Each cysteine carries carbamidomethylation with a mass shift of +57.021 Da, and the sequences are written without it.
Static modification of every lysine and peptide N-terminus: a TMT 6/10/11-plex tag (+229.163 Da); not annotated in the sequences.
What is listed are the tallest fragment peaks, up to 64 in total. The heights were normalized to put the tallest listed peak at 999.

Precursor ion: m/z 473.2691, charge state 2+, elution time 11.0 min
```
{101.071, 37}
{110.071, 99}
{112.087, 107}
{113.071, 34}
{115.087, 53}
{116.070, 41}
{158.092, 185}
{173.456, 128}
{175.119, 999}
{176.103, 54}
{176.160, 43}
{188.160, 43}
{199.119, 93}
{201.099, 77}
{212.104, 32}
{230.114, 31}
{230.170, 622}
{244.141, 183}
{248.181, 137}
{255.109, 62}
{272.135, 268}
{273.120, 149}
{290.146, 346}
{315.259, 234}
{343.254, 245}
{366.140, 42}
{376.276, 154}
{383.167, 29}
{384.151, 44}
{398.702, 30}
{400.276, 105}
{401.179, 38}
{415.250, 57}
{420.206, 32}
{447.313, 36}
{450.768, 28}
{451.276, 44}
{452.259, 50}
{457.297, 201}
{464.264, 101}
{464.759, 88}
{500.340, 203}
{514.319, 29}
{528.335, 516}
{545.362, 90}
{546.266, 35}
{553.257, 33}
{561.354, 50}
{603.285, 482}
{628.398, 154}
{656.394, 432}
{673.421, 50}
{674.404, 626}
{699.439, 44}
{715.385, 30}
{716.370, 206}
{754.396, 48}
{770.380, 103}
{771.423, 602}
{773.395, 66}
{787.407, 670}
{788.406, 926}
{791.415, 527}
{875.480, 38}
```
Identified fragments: y1 +R 175.119 | y2 +N[Deamidated] 290.146 | y5 +GAQ 546.266 | y6 +G 603.285 | b1 +I 343.254 | b2 +G 400.276 | b3 +G 457.297 | b4 +A 528.335 | b5 +Q 656.394 | b6 +N[Deamidated] 771.423 | y1-NH3 158.092 | y2-H2O 272.135 | y2-NH3 273.120 | y3-NH3 401.179 | b6-NH3 754.396 | a1 315.259 | a4 500.340 | a5 628.398 | prec-H2O^2 464.264 | prec-NH3^2 464.759 | imm. Q 101.071 | imm. R-NH3 112.087 | whole tag 230.170
Interpretation: IGGAQN[Deamidated]R (confident, 99%)
PTMs: deamidation on N6; Elemental formula: C36[13C]4H69N12[15N]O13; Theoretical neutral mass: 944.5242 Da; Error: -0.6 ppm; Cleavages seen: 6 of 6; Protein match: Macrophage migration inhibitory factor (MIF, P14174)

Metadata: The sample derives from Homo sapiens. Experimental condition: material: sperm from semen; clinical group: normal. Protease for the digest: trypsin. Spectra were acquired by HCD fragmentation; the instrument was Orbitrap Fusion.